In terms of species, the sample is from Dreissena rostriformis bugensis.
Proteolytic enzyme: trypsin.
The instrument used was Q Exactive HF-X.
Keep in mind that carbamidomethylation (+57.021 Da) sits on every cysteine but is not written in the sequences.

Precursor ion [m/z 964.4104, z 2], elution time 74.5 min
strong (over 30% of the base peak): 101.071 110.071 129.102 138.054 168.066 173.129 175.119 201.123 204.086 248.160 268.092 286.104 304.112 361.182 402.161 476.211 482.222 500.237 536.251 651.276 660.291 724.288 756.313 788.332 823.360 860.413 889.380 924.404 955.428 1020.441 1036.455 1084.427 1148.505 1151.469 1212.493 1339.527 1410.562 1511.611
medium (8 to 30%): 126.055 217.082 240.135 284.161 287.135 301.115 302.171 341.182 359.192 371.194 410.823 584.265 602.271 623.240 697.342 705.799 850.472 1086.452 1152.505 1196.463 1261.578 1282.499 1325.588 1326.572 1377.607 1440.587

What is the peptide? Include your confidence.
ESSLTAGMDFTHDCQTK
How sure: secure

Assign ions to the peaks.
ion	m/z
y_2	248.160
y_4	536.251
y_5	651.276
y_6	788.332
y_7	889.380
y_8	1036.455
y_9	1151.469
y_10	1282.499
y_11	1339.527
y_12	1410.562
y_12^2	705.799
y_13	1511.611
y_13^2	756.313
b_2	217.082
b_3	304.112
y_1-H2O	129.102
y_3-NH3	359.192
b_3-H2O	286.104
b_5-H2O	500.237
int. SLT-H2O	284.161
int. SLT	302.171
immonium Q	101.071
immonium H	110.071